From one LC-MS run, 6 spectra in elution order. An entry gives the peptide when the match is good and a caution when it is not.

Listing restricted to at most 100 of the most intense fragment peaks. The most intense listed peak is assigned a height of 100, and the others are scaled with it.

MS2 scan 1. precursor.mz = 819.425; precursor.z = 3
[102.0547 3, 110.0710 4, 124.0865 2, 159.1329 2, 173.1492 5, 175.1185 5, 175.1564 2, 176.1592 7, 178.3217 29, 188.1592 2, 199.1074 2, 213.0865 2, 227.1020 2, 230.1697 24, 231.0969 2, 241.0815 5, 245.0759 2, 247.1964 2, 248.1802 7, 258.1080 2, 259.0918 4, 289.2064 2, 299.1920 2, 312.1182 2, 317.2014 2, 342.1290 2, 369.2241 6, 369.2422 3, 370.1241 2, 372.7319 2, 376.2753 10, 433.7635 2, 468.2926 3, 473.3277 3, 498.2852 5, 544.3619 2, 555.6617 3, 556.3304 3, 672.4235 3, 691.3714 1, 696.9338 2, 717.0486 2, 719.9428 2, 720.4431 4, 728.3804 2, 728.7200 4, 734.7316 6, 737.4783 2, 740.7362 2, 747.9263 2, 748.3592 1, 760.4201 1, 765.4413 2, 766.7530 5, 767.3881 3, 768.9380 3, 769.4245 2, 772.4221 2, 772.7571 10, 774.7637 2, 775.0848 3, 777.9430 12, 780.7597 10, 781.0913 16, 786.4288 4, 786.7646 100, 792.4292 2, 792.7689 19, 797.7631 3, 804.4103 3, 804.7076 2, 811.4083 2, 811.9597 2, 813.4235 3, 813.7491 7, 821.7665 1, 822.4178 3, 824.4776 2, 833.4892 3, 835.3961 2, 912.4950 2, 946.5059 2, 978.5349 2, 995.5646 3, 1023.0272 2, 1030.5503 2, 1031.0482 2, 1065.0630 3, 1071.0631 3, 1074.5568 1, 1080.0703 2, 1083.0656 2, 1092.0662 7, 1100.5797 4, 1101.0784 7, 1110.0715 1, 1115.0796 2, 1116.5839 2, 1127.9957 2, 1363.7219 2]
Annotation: 786.7646 -> precursor-H3PO4 3+ | 230.1697 -> cleaved tag | 813.7491 -> precursor-NH3 3+ | 369.2241 -> y3 | 175.1185 -> y1 | 498.2852 -> y8 2+ | 822.4178 -> b6 | 102.0547 -> immonium E | 369.2422 -> y6 2+ | 804.4103 -> b6-H2O | 813.4235 -> precursor-H2O 3+ | 468.2926 -> y4 | 995.5646 -> y8 | 768.9380 -> y11-H3PO4 2+ | 737.4783 -> y6 | 317.2014 -> b1 | 289.2064 -> a1 | 1363.7219 -> b9-H3PO4 | 811.4083 -> b11-H3PO4 2+ | 912.4950 -> y14-H3PO4 2+ | 433.7635 -> y7 2+ | 978.5349 -> y8-NH3
Candidate sequences:
  (tmt)-SFAATDS(ph)K(tmt)DEELRVPPR, 50%
  (tmt)-SFAAT(ph)DSK(tmt)DEELRVPPR, 35%
  (tmt)-S(ph)FAATDSK(tmt)DEELRVPPR, 10%
The fragments leave the site open.

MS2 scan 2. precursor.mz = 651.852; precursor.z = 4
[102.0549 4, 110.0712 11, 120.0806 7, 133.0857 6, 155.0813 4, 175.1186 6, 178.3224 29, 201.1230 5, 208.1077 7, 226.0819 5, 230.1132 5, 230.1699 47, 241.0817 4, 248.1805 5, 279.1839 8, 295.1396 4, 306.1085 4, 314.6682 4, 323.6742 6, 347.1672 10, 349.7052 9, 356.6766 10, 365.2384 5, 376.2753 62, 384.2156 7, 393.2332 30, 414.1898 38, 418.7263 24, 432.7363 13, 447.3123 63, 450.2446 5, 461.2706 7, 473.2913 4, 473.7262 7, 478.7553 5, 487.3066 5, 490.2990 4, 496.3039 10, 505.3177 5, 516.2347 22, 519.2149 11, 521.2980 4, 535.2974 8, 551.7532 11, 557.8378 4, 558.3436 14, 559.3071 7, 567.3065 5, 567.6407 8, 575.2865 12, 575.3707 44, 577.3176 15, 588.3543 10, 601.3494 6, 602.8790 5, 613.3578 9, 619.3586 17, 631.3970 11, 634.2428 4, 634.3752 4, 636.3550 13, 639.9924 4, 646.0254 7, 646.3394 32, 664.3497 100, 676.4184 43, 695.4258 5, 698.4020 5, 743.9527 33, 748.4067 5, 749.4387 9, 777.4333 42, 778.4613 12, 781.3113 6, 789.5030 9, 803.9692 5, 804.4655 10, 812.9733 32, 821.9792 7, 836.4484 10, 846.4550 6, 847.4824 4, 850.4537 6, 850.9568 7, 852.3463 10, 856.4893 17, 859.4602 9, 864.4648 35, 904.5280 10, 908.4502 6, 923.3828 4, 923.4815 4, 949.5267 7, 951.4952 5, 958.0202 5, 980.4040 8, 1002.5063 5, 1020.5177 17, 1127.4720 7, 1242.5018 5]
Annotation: 664.3497 -> b4 | 447.3123 -> y2 | 376.2753 -> y1 | 230.1699 -> cleaved tag | 575.3707 -> y3 | 676.4184 -> y4 | 777.4333 -> b5 | 864.4648 -> b6 | 743.9527 -> y9 2+ | 646.3394 -> b4-H2O | 393.2332 -> b1 | 1020.5177 -> b8-H3PO4 | 577.3176 -> b3 | 558.3436 -> y3-NH3 | 636.3550 -> a4 | 778.4613 -> y10-H3PO4 2+ | 631.3970 -> y7 2+ | 496.3039 -> y9 3+ | 904.5280 -> y6 | 749.4387 -> a5 | 789.5030 -> y5 | 859.4602 -> b12-H3PO4 2+ | 821.9792 -> y11-H3PO4 2+ | 559.3071 -> b3-H2O | 908.4502 -> b12 2+ | 601.3494 -> int. QK(tmt)D | 846.4550 -> b6-H2O | 201.1230 -> int. SI | 698.4020 -> int. PQK(tmt)D | 365.2384 -> a1 | 695.4258 -> y8 2+ | 951.4952 -> b7 | 230.1132 -> int. TQ | 473.2913 -> int. K(tmt)D
Candidate sequences:
  (tmt)-YPSSISSS(ph)PQK(tmt)DLTQAK(tmt), 98%

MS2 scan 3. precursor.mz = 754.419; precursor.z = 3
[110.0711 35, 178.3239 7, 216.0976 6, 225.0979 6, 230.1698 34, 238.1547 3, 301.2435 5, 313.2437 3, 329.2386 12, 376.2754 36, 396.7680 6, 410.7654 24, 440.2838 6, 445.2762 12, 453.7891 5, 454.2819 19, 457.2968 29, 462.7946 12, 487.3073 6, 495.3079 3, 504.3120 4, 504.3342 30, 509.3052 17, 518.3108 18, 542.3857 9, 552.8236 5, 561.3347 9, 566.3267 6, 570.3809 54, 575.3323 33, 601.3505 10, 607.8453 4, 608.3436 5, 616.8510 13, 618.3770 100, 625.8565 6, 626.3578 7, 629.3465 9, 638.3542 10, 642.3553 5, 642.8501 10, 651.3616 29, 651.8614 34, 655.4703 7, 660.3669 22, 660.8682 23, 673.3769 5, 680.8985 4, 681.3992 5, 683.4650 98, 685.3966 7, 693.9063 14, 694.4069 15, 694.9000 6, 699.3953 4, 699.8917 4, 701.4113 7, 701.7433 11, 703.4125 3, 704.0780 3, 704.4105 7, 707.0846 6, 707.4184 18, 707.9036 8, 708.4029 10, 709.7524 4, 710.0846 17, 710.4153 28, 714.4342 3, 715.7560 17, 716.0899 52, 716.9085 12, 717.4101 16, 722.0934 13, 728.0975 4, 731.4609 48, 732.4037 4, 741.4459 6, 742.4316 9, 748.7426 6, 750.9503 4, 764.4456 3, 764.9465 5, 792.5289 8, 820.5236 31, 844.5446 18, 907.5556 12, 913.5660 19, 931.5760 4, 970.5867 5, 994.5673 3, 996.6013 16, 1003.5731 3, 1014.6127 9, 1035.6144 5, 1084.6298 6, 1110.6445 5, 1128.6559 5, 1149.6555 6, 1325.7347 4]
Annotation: 618.3770 -> y3 | 683.4650 -> b4 | 570.3809 -> b3 | 731.4609 -> y4 | 376.2754 -> y1 | 110.0711 -> immonium H | 230.1698 -> cleaved tag | 575.3323 -> b8 2+ | 820.5236 -> b5 | 504.3342 -> y2 | 457.2968 -> b2 | 410.7654 -> b5 2+ | 660.8682 -> b10-H3PO4 2+ iso1 | 660.3669 -> b10-H3PO4 2+ | 913.5660 -> y6-H2O | 454.2819 -> b6 2+ | 844.5446 -> y5 | 518.3108 -> b7 2+ | 509.3052 -> b7-H2O 2+ | 717.4101 -> b11-H3PO4 2+ iso1 | 616.8510 -> b9-H3PO4 2+ | 907.5556 -> b6 | 716.9085 -> b11-H3PO4 2+ | 329.2386 -> b1 | 445.2762 -> b6-H2O 2+ | 601.3505 -> y3-NH3 | 542.3857 -> a3 | 1014.6127 -> y7-H3PO4 | 792.5289 -> a5 | 655.4703 -> a4 | 566.3267 -> b8-H2O 2+ | 216.0976 -> int. SQ | 487.3073 -> y2-NH3 | 748.7426 -> precursor-NH3 3+ | 1149.6555 -> b8 | 225.0979 -> int. HS | 1128.6559 -> y8-H3PO4 | 1035.6144 -> b7 | 301.2435 -> a1 | 931.5760 -> y6 | 714.4342 -> y4-NH3
Candidate sequences:
  (tmt)-VQLLHSQNT(ph)SLINQK(tmt), 55%
  (tmt)-VQLLHSQNTS(ph)LINQK(tmt), 45%
The fragments leave the site open.

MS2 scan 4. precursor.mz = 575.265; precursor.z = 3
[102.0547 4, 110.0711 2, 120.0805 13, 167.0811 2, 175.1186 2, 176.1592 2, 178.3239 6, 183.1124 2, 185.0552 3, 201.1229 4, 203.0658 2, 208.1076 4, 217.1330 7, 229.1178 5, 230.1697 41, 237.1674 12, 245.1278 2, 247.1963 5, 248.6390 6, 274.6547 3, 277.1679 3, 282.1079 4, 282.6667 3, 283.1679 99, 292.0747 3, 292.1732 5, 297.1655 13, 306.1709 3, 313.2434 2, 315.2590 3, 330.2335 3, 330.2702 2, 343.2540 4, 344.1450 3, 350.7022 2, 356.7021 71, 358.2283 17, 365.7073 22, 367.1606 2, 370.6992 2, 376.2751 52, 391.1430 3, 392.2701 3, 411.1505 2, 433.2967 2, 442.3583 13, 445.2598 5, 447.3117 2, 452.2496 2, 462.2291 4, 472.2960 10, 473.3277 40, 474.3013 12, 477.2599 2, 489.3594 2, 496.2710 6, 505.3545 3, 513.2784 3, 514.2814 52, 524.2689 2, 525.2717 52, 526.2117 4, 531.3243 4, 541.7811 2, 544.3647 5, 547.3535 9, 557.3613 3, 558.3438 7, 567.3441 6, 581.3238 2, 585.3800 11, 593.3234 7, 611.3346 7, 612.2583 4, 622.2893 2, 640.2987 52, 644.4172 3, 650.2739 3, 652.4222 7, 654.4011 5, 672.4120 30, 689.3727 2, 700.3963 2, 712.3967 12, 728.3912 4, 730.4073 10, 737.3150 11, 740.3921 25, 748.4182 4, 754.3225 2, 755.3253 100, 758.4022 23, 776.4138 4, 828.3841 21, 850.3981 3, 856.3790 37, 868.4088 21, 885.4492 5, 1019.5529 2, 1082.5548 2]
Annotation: 755.3253 -> y4 | 376.2751 -> y1 | 640.2987 -> y3 | 525.2717 -> y2 | 514.2814 -> b3-H3PO4 | 230.1697 -> cleaved tag | 856.3790 -> b5 | 758.4022 -> b5-H3PO4 | 868.4088 -> y5 | 828.3841 -> a5 | 358.2283 -> b1 | 120.0805 -> immonium F | 737.3150 -> y4-H2O | 217.1330 -> int. PF-CO | 611.3346 -> b4-H3PO4 | 445.2598 -> b2 | 229.1178 -> int. LD | 201.1229 -> int. LD-CO | 612.2583 -> b3 | 330.2335 -> a1 | 850.3981 -> y5-H2O | 344.1450 -> int. LDD | 245.1278 -> int. PF | 622.2893 -> y3-H2O
Candidate sequences:
  (tmt)-QSS(ph)PFLDDC(mmts)K(tmt), 98%

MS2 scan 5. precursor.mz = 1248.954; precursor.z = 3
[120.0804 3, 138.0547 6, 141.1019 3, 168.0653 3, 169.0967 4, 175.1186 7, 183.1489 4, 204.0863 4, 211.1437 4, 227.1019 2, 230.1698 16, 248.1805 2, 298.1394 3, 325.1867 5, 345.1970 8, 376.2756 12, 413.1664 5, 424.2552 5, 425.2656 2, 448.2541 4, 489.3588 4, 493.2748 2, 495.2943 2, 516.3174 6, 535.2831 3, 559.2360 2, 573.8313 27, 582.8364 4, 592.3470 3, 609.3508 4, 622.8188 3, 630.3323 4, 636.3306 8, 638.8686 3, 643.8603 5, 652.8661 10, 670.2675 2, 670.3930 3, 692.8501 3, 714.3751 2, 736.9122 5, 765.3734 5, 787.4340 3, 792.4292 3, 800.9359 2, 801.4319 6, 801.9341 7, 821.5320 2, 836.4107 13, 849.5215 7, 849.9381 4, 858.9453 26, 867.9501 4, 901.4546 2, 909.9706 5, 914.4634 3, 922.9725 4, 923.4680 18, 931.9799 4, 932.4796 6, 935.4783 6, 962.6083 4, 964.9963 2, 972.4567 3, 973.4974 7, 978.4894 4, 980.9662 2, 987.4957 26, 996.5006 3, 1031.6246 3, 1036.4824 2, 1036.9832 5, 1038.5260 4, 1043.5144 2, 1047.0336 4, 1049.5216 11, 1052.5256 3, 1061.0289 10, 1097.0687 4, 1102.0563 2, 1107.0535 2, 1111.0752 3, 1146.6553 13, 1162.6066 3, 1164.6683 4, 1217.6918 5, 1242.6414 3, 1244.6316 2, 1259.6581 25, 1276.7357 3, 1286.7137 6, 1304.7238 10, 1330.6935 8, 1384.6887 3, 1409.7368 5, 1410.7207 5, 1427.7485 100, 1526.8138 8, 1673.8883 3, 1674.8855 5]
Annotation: 1427.7485 -> y14 | 573.8313 -> b6-H3PO4 2+ | 987.4957 -> b14-H3PO4 2+ | 858.9453 -> b12-H3PO4 2+ | 1259.6581 -> y12 | 923.4680 -> b13-H3PO4 2+ | 230.1698 -> cleaved tag | 836.4107 -> y8 | 1146.6553 -> b6-H3PO4 | 1049.5216 -> y10 | 652.8661 -> b8-H3PO4 2+ | 1304.7238 -> b8-H3PO4 | 1061.0289 -> b15-H3PO4 2+ | 636.3306 -> y6 | 1330.6935 -> y13 | 1526.8138 -> y15 | 345.1970 -> b1 | 849.5215 -> b3 | 175.1186 -> y1 | 801.9341 -> b11-H3PO4 2+ iso1 | 935.4783 -> y9 | 801.4319 -> b11-H3PO4 2+ | 516.3174 -> b5-H3PO4 2+ | 1409.7368 -> y14-H2O | 1674.8855 -> y16 iso1 | 1410.7207 -> y14-NH3 | 325.1867 -> int. PLN | 413.1664 -> int. PAED | 424.2552 -> int. PLNV | 736.9122 -> b10-H3PO4 2+ | 1036.9832 -> b14 2+ iso1 | 765.3734 -> y7 | 1217.6918 -> b7-H3PO4 | 169.0967 -> int. PA | 609.3508 -> b7-H3PO4 2+ | 183.1489 -> int. PL-CO | 630.3323 -> y12 2+ | 962.6083 -> b4 | 211.1437 -> int. PL | 448.2541 -> y4 | 972.4567 -> b13 2+ | 622.8188 -> b6 2+ | 535.2831 -> y5 | 1673.8883 -> y16 | 120.0804 -> immonium F | 141.1019 -> int. PA-CO | 1384.6887 -> b8-H2O | 298.1394 -> int. PAE | 1242.6414 -> y12-NH3 | 592.3470 -> int. PAPLNV | 1162.6066 -> y11 | 692.8501 -> b8-H2O 2+ | 1031.6246 -> b5-H3PO4 | 821.5320 -> a3 | 1244.6316 -> b6 | 1036.4824 -> b14 2+ | 495.2943 -> int. PLNVA | 425.2656 -> b3 2+ | 670.2675 -> int. PAEDEQ | 714.3751 -> y14 2+ | 493.2748 -> int. PAPLN
Candidate sequences:
  (tmt)-DFK(tmt)LS(ph)DASPAEDEQFVPAPLNVAETSSSVR, 99%

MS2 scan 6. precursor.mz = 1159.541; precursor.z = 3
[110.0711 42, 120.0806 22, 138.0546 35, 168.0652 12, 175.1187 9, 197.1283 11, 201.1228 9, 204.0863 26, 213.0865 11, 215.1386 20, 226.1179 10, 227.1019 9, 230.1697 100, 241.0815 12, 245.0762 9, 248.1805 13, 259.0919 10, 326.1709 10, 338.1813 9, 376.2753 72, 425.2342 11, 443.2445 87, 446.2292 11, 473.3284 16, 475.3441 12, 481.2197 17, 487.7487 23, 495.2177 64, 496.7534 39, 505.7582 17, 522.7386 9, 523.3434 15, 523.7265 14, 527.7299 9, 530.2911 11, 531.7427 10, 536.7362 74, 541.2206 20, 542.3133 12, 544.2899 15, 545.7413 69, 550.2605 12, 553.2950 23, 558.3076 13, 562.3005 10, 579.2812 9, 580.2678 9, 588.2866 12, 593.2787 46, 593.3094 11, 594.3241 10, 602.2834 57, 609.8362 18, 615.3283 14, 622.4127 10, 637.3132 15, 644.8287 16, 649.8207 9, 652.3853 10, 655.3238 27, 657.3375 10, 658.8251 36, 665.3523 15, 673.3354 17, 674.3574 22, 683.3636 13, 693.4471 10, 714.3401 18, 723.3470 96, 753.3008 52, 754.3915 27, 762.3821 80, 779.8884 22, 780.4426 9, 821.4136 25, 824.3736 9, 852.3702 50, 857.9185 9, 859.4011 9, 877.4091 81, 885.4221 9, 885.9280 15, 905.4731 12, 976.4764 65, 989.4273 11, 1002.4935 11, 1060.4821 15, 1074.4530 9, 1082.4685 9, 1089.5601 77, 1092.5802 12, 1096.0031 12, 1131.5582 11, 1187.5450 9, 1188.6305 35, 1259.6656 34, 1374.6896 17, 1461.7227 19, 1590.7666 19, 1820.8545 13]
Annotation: 230.1697 -> cleaved tag | 723.3470 -> b11 2+ | 443.2445 -> b3-H3PO4 | 877.4091 -> y6-H3PO4 | 762.3821 -> y5-H3PO4 | 1089.5601 -> y8-H3PO4 | 536.7362 -> b8-H2O 2+ | 545.7413 -> b8 2+ | 976.4764 -> y7-H3PO4 | 495.2177 -> b7 2+ | 602.2834 -> b9 2+ | 753.3008 -> b5 | 852.3702 -> b6 | 593.2787 -> b9-H2O 2+ | 110.0711 -> immonium H | 496.7534 -> b8-H3PO4 2+ | 658.8251 -> b10 2+ | 1188.6305 -> y9-H3PO4 | 1259.6656 -> y10-H3PO4 | 655.3238 -> b5-H3PO4 | 754.3915 -> b6-H3PO4 | 821.4136 -> b13-H2O 2+ | 553.2950 -> b9-H3PO4 2+ | 674.3574 -> b11-H3PO4 2+ | 779.8884 -> b12 2+ | 541.2206 -> b3 | 215.1386 -> int. TL | 1590.7666 -> y13-H3PO4 | 1461.7227 -> y12-H3PO4 | 714.3401 -> b11-H2O 2+ | 609.8362 -> b10-H3PO4 2+ | 1374.6896 -> y11-H3PO4 | 885.9280 -> b14-H2O 2+ | 1060.4821 -> b17 2+ | 1820.8545 -> y15-H3PO4 | 1096.0031 -> b18 2+ | 241.0815 -> int. EE-H2O | 550.2605 -> int. PDVHT | 989.4273 -> b7 | 197.1283 -> int. TL-H2O | 213.0865 -> int. PD | 446.2292 -> b7-H3PO4 2+ | 259.0919 -> int. EE | 1074.4530 -> y7 | 338.1813 -> int. VHT | 824.3736 -> a6 | 649.8207 -> b10-H2O 2+ | 1187.5450 -> y8
Candidate sequences:
  (tmt)-GSS(ph)PDVHTLLEITEESDAVLVDK(tmt)S(ph)DSD, 55%
  (tmt)-GSS(ph)PDVHTLLEITEESDAVLVDK(tmt)SDS(ph)D, 30%
  (tmt)-GS(ph)SPDVHTLLEITEESDAVLVDK(tmt)S(ph)DSD, 10%
  (tmt)-GS(ph)SPDVHTLLEITEESDAVLVDK(tmt)SDS(ph)D, 5%
The fragments leave the site open.

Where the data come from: Derived from Mus musculus. Experimental condition: strain: C57BL/6J; material: quadriceps muscle; extract: TiO2 phosphopeptide enrichment (acetyl-lysine flow-through); sex: female; mixed groups: young, aged, aged + Corylin, pooled reference. Proteins were digested with trypsin. Measurements were performed with Orbitrap Fusion Lumos as the instrument.